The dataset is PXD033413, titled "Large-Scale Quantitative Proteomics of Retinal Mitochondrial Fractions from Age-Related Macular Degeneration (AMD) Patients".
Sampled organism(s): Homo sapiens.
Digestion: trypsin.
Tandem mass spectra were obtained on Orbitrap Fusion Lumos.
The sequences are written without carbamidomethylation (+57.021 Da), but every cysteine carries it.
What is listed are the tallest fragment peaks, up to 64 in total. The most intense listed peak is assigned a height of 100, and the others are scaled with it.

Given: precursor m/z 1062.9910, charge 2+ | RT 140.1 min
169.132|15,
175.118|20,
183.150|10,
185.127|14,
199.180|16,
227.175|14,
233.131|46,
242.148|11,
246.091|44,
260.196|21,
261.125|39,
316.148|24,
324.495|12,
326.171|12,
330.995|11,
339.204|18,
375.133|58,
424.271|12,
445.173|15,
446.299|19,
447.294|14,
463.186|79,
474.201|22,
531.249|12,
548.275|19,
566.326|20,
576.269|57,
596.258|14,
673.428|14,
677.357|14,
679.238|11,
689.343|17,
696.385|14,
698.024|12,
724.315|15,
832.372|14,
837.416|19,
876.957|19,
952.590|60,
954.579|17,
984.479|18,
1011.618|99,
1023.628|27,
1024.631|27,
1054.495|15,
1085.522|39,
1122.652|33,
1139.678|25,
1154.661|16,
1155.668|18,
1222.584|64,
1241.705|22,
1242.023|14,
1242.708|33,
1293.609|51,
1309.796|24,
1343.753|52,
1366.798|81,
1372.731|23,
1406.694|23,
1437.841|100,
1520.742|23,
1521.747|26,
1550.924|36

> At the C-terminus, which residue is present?
Arginine, R.

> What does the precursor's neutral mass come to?
M = (m/z − 1.00728) × 2 = 2123.967 Da.

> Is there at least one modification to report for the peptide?
None.

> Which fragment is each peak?
175.12 is y1 +R, 596.26 is y4 +NFC, 724.32 is y5 +Q, 837.42 is y6 +L, 984.48 is y7 +F, 1085.52 is y8 +T, 1222.58 is y9 +H, 1293.61 is y10 +A, 1406.69 is y11 +L, 1520.74 is y12 +N, 246.09 is b2 +MN, 375.13 is b3 +E, 474.20 is b4 +V, 832.37 is b7 +MNL, 1054.50 is precursor-NH3^2+, 1521.75 is y12 iso1

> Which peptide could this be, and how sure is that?
MNEVMNLAHTFLQNFCR
Probability: 0.99
Lower-ranked matches: nothing close

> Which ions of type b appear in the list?
b2, b3, b4 and b7.

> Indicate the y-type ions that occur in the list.
y1, y4, y5, y6, y7, y8, y9, y10, y11 and y12.